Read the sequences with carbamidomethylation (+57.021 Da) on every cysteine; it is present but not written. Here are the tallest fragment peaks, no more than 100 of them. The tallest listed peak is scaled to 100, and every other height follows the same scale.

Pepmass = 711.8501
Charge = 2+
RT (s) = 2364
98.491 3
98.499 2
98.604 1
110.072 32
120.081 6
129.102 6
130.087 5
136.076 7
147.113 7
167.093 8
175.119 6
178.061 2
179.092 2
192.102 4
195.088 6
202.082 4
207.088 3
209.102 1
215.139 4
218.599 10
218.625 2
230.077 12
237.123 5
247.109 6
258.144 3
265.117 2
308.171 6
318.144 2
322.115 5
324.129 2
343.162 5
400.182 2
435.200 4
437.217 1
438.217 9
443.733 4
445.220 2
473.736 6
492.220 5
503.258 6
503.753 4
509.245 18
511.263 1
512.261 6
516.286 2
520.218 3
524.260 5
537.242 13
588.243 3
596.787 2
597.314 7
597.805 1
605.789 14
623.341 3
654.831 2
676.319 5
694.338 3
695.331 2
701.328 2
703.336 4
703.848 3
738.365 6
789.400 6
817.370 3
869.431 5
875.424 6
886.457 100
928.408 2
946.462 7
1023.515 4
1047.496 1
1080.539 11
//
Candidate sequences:
#1 NDLGHPLCNNLR, probability 0.99
Calculated monoisotopic mass: 1421.6834 Da | Precursor error: +1.6 ppm | Intensity explained: 60% | Bond coverage: 9 of 11 | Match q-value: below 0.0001 | Residues whose order the peaks leave open: N9-L11
Explained peaks: 110.07 H immonium, 167.09 internal-GH-CO, 175.12 y1+, 195.09 internal-GH, 202.08 a2+, 230.08 b2+, 308.17 internal-LGH, 343.16 b3+, 400.18 b4+, 443.73 y7++, 503.75 y8-NH3++, 509.25 a5+, 512.26 y8++, 516.29 y4+, 520.22 b5-NH3+, 537.24 b5+, 597.31 y10++, 654.83 y11++, 676.32 y5+, 703.34 precursor-NH3++, 789.40 y6+, 869.43 y7-NH3+, 886.46 y7+, 1023.52 y8+, 1080.54 y9+

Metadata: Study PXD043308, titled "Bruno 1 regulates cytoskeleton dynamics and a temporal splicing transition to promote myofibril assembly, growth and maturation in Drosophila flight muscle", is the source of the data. Species: Drosophila melanogaster. Experimental condition: material: flight muscle. enzyme=trypsin. The instrument in this experiment was Q Exactive HF; ions were fragmented by HCD.